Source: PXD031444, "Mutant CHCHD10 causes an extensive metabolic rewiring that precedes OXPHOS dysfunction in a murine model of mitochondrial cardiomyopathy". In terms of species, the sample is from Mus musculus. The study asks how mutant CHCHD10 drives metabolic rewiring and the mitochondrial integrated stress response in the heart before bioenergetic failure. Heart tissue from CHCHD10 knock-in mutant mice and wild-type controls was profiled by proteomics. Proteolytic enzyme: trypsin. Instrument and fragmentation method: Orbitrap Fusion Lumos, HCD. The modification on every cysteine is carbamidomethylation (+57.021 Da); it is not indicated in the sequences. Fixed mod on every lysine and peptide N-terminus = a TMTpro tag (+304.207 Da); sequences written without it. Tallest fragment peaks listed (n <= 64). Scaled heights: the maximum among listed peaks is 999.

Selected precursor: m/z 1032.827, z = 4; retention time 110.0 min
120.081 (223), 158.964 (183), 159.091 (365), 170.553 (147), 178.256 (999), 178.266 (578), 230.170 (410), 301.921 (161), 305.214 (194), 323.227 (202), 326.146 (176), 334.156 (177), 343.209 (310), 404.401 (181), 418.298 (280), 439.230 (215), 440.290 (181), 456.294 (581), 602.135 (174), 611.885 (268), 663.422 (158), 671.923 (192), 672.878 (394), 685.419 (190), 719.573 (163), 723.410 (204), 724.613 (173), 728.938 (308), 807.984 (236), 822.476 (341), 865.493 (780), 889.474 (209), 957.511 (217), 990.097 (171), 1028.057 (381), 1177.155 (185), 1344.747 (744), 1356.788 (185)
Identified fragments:
120.08: immonium F
159.09: immonium W
305.21: whole tag
326.15: int. PGGN
334.16: int. FW
343.21: y3
418.30: b1
439.23: int. PGGNI
456.29: y4
611.89: b6^2
672.88: y9^2
685.42: b7^2
728.94: b8^2
865.49: b10^2
1028.06: b14^2
1344.75: y9
Call: ISGIKDFSWSPGGNIIAFWVPEDKDIPAR
Probability: 0.90
PTMs: only the fixed ones
Calculated monoisotopic mass: 4127.2666 Da
Explained intensity: 50%
Protein match: Eukaryotic translation initiation factor 3 subunit B (Eif3b, Q8JZQ9)
Location: 453-481
Residues the ladder does not order: S2-D6, W9-S10, P11-N14, I15-V20, P21-D25, P27-R29